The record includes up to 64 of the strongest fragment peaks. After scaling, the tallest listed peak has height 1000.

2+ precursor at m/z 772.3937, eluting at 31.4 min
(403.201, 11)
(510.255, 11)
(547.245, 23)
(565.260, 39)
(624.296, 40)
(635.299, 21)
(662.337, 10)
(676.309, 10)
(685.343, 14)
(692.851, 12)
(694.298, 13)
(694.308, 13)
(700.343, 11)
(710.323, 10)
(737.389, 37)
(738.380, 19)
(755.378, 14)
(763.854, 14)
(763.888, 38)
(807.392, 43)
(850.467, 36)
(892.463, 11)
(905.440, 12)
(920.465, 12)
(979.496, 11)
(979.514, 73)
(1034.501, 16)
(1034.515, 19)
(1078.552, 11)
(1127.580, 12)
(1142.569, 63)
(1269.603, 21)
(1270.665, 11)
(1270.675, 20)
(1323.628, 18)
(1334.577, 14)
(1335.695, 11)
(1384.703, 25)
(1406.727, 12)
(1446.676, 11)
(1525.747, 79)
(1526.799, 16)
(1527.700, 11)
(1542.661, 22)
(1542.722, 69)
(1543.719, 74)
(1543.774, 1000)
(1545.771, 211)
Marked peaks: y9 1078.552; y11 1335.695; y12 1406.727; b12 2+ 685.343; prec-NH3 2+ 763.888
Candidates, best first: {"HAEKNATIEDFIR": "90%"}
Modifications: none
Measured neutral mass: 1542.773 Da

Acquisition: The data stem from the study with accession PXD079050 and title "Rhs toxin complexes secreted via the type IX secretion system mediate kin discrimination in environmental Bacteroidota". The sample was sourced from Chryseobacterium nematophagum. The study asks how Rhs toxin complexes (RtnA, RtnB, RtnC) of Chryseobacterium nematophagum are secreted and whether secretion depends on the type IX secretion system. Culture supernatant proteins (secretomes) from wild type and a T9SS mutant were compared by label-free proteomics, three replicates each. Proteolysis: trypsin. Which instrument? timsTOF HT.